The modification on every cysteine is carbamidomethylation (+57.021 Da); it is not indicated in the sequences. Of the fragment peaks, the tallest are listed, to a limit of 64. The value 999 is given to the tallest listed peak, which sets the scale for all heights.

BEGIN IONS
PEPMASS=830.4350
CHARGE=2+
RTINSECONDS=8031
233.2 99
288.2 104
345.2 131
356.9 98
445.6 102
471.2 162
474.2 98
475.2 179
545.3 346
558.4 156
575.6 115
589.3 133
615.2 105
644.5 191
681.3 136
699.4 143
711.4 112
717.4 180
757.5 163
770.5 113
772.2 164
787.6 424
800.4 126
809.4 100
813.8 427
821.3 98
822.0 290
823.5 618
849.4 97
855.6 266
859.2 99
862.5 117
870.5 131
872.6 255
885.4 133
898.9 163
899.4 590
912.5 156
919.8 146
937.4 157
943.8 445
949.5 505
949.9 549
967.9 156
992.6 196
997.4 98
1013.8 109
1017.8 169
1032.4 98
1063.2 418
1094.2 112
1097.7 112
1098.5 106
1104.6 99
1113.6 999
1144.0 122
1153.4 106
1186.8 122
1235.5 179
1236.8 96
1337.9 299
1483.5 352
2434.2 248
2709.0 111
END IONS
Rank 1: TGETQSIADLVAEGIR
Assignment confidence: secure, 99%
Alternatives: nothing close
Formula: C69H118N20O27
Intensity explained: 22%
Backbone bonds with an ion: 7 of 15
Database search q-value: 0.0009
Species: Desulfonema magnum
Neutral mass: 1658.855 Da
Order not shown by the fragments: T1-I7, G14-R16
Labelled peaks:
288.2 b3 or y2
345.2 y3
474.2 y4
545.3 y5
644.5 y6
699.4 b7-18
717.4 b7
757.5 y7
770.5 b8-18
821.3 precursor-18(2+)
855.6 y8-17
872.6 y8
885.4 b9-18
943.8 y9
1097.7 b11-18
1186.8 b12

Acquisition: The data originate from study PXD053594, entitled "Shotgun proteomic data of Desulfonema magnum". organism=Desulfonema magnum str. Montpellier. The study asks how the sulfate-reducing Desulfobacteraceae family achieves its broad substrate range, using proteogenomics of six representative species grown on many substrates. This dataset holds shotgun proteomes of Desulfonema magnum cells grown with different single organic substrates (aliphatic acids and aromatic compounds), one run per substrate here. Sample details: material: cells; medium: 4-hydroxybenzoate; extract: whole-cell lysate, in-solution tryptic digest (shotgun). Peptides were produced with trypsin as the protease. Analysis was carried out on Bruker Daltonics amaZon series. Fragment tolerance: 0.5 m/z.